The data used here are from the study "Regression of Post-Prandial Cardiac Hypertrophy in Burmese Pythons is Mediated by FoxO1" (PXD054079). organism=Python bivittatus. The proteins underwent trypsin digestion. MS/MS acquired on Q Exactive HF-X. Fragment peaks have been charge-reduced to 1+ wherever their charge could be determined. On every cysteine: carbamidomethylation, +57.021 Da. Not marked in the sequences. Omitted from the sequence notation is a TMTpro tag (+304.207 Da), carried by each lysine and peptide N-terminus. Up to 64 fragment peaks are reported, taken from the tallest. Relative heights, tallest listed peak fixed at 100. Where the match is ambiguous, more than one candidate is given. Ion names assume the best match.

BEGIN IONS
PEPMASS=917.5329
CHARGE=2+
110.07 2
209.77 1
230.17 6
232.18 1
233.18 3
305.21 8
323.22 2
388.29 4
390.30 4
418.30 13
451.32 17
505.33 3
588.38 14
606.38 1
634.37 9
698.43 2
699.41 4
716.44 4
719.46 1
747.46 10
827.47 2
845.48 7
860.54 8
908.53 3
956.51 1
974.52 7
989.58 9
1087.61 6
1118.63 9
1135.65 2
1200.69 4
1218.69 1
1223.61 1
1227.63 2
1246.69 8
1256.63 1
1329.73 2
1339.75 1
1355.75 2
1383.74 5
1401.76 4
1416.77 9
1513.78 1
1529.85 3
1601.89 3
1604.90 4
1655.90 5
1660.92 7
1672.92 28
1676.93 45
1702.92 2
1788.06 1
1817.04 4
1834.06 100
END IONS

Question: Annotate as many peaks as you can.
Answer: 1834.06 [precursor], 451.32 [y1], 588.38 [y2], 418.30 [b1], 747.46 [b4], 634.37 [b3], 989.58 [b6], 1416.77 [y9], 1118.63 [b7], 1246.69 [b8], 860.54 [b5], 305.21 [intact tag], 974.52 [y5], 845.48 [y4], 1087.61 [y6], 1383.74 [b9], 1200.69 [y7], 390.30 [a1], 699.41 [y3-NH3], 716.44 [y3], 505.33 [b2], 908.53 [precursor-H2O++], 110.07 [immonium H], 1355.75 [a9], 1329.73 [y8], 827.47 [y4-H2O], 698.43 [y3-H2O], 606.38 [a3], 956.51 [y5-H2O], 719.46 [a4], 1218.69 [a8]

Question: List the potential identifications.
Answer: LSELLEEQHK
Confidence: 0.99
Also possible: -

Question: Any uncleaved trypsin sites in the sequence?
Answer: Zero.